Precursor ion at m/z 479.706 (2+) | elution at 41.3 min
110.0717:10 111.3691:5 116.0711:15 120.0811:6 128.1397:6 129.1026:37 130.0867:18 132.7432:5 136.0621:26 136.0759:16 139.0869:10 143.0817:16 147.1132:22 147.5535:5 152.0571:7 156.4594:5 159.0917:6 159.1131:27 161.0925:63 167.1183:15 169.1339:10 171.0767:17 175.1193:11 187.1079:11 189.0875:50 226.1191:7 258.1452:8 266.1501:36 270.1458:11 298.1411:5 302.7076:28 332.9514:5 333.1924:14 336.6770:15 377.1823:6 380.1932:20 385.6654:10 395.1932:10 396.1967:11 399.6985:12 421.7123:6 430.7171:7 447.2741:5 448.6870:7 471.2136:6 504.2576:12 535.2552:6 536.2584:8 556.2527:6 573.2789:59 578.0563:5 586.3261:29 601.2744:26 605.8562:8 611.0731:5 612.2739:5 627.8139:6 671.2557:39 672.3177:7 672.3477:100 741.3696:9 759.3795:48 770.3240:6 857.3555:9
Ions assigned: 129.1026: y1-H2O; 130.0867: y1-NH3; 147.1132: y1; 159.0917: immonium W; 159.1131: internal SV-CO; 161.0925: a2; 171.0767: b2-H2O; 187.1079: internal SV; 189.0875: b2; 270.1458: b3-H2O; 333.1924: y2; 336.6770: y6-H3PO4^2+; 380.1932: y7-H3PO4^2+; 385.6654: y6^2+; 430.7171: precursor-H3PO4^2+; 504.2576: y4; 573.2789: y5-H3PO4; 671.2557: y5; 672.3477: y6-H3PO4; 759.3795: y7-H3PO4; 770.3240: y6; 857.3555: y7
Interpretation: TSVS(+79.97)GNWK (confidence 0.99)
Theoretical neutral mass: 957.3957 Da | Matched intensity: 58% | Backbone bonds with an ion: 6 of 7 | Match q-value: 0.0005 | Order taken from the database: G5-N6

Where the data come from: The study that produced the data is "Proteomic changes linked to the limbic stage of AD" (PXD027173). Sample origin: Homo sapiens. Sample conditions: material: brain tissue, hippocampal formation; clinical group: Alzheimer's disease (Braak stage III-IV); extract: Fe(III)-IMAC phosphopeptide enrichment. Digested with trypsin. The spectra come from Q Exactive HF, and fragmentation was by HCD.